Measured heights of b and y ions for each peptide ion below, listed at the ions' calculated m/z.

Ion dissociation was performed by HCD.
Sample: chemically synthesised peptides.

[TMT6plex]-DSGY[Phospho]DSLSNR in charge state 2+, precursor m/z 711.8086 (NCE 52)
175.119	100 = y_1
289.162	20 = y_2
345.197	80 = b_1
376.194	23 = y_3
432.229	27 = b_2
489.251	63 = b_3
576.310	46 = y_5
691.337	2 = y_6
732.280	16 = b_4
847.307	26 = b_5
934.339	4 = b_6
1078.420	2 = y_9

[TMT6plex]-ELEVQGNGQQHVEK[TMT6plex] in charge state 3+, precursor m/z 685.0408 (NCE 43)
359.213	32 = b_1
371.226	11 = y_4²⁺
376.276	51 = y_1
472.297	30 = b_2
505.318	82 = y_2
601.339	100 = b_3
604.387	54 = y_3
700.408	45 = b_4
741.446	23 = y_4
828.466	27 = b_5
869.504	4 = y_5
885.488	10 = b_6
999.531	8 = b_7
1056.552	6 = b_8
1184.611	9 = b_9
1312.669	5 = b_10

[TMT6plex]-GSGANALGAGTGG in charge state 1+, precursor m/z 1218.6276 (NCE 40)
234.108	1 = y_3
287.192	16 = b_1
374.224	16 = b_2
431.245	28 = b_3
502.282	34 = b_4
616.325	100 = b_5
687.362	35 = b_6
800.446	9 = b_7
857.468	9 = b_8
928.505	2 = b_9

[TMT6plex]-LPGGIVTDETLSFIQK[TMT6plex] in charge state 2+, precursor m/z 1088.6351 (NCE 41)
343.254	100 = b_1
376.276	49 = y_1
440.307	4 = b_2
497.328	7 = b_3
504.334	46 = y_2
554.350	22 = b_4
617.418	23 = y_3
667.434	20 = b_5
764.487	13 = y_4
766.502	12 = b_6
851.519	20 = y_5
867.550	3 = b_7
964.603	7 = y_6
982.577	9 = b_8
1065.651	5 = y_7
1111.620	5 = b_9
1194.693	6 = y_8
1212.667	3 = b_10
1309.720	3 = y_9
1325.751	1 = b_11
1410.768	2 = y_10
1412.783	1 = b_12
1509.836	1 = y_11

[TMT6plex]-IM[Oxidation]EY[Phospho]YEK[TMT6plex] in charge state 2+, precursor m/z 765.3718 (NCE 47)
343.254	100 = b_1
376.276	99 = y_1
490.290	4 = b_2
505.318	32 = y_2
619.332	3 = b_3
668.382	22 = y_3
911.411	6 = y_4
1040.454	2 = y_5

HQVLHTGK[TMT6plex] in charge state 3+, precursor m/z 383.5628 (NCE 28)
266.125	34 = b_2
267.676	3 = y_3²⁺
308.172	22 = b_5²⁺
336.206	20 = y_4²⁺
358.696	3 = b_6²⁺
365.193	39 = b_3
376.276	28 = y_1
387.206	4 = b_7²⁺
392.748	6 = y_5²⁺
433.297	94 = y_2
478.277	61 = b_4
506.311	3 = y_7²⁺
534.345	100 = y_3
615.336	3 = b_5
671.404	13 = y_4
784.488	4 = y_5

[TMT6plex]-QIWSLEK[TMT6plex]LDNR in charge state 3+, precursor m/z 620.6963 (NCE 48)
145.085	1 = y_2²⁺
175.119	27 = y_1
289.162	100 = y_2
358.229	74 = b_1
404.189	3 = y_3
437.769	1 = y_5²⁺
471.313	27 = b_2
517.273	3 = y_4
657.392	8 = b_3
672.408	2 = b_7²⁺
744.424	9 = b_4
857.508	3 = b_5
874.531	2 = y_5
986.551	4 = b_6
1003.573	2 = y_6
1203.689	1 = y_8

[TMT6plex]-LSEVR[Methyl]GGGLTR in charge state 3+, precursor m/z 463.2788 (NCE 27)
175.119	8 = y_1
343.254	1 = b_1
414.761	4 = b_5²⁺
415.254	100 = y_8²⁺
430.286	2 = b_2
500.293	1 = b_8²⁺
503.294	1 = y_5
523.291	2 = y_10²⁺
556.835	6 = b_9²⁺
559.329	25 = b_3
560.315	9 = y_6
607.359	8 = b_10²⁺
658.397	1 = b_4

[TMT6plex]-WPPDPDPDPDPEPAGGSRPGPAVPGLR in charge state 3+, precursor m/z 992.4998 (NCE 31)
175.119	2 = y_1
416.250	16 = b_1
442.277	2 = y_4
694.891	12 = y_15²⁺
725.382	17 = b_4
807.939	100 = y_17²⁺
863.510	4 = y_9
913.979	42 = y_19²⁺
937.462	12 = b_6
1020.019	21 = y_21²⁺
1126.059	9 = y_23²⁺
1149.541	9 = b_8
1280.625	4 = y_26²⁺
1361.621	7 = b_10
1614.871	2 = y_17

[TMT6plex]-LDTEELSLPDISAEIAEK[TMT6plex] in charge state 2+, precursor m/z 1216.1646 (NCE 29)
343.254	8 = b_1
376.276	21 = y_1
458.281	23 = b_2
505.318	11 = y_2
559.329	6 = b_3
576.355	18 = y_3
688.371	12 = b_4
689.440	10 = y_4
817.414	24 = b_5
818.482	6 = y_5
889.519	6 = y_6
930.498	30 = b_6
976.551	17 = y_7
1017.530	37 = b_7
1089.635	22 = y_8
1130.614	59 = b_8
1204.662	3 = y_9
1227.667	1 = b_9
1301.715	100 = y_10
1342.694	20 = b_10
1414.799	13 = y_11
1455.778	9 = b_11
1501.831	22 = y_12
1542.810	3 = b_12
1613.847	3 = b_13
1614.915	10 = y_13
1742.890	5 = b_14
1743.958	8 = y_14
1855.974	5 = b_15
1927.011	3 = b_16
1974.048	7 = y_16

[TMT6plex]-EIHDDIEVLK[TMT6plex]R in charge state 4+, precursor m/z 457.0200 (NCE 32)
175.119	21 = y_1
305.182	20 = b_3²⁺
359.213	34 = b_1
362.695	20 = b_4²⁺
372.768	18 = y_4²⁺
420.208	41 = b_5²⁺
437.290	18 = y_5²⁺
451.928	21 = y_9³⁺
472.297	66 = b_2
476.750	5 = b_6²⁺
489.622	5 = y_10³⁺
493.832	43 = y_6²⁺
541.272	14 = b_7²⁺
550.987	2 = b_10³⁺
551.345	45 = y_7²⁺
590.806	2 = b_8²⁺
608.859	100 = y_8²⁺
609.356	66 = b_3
677.388	9 = y_9²⁺
839.410	4 = b_5

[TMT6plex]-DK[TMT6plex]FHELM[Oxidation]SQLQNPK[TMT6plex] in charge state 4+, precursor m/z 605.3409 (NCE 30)
237.168	27 = y_2²⁺
345.197	13 = b_1
376.276	47 = y_1
459.253	27 = b_7³⁺
473.328	100 = y_2
488.264	20 = b_8³⁺
493.795	7 = b_4²⁺
530.950	40 = b_9³⁺
558.316	13 = b_5²⁺
568.645	20 = b_10³⁺
587.371	40 = y_3
611.331	13 = b_11³⁺
614.858	20 = b_6²⁺
688.376	13 = b_7²⁺
715.430	13 = y_4
731.892	13 = b_8²⁺
795.921	27 = b_9²⁺
852.463	13 = b_10²⁺

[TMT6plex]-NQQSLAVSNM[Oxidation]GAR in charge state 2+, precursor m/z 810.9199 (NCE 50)
175.119	100 = y_1
246.156	21 = y_2
303.178	53 = y_3
326.148	12 = y_6²⁺
344.213	100 = b_1
450.213	2 = y_4
472.272	69 = b_2
511.258	6 = y_10²⁺
600.330	63 = b_3
687.362	84 = b_4
800.446	39 = b_5
871.484	31 = b_6
970.552	5 = b_7
1057.584	2 = b_8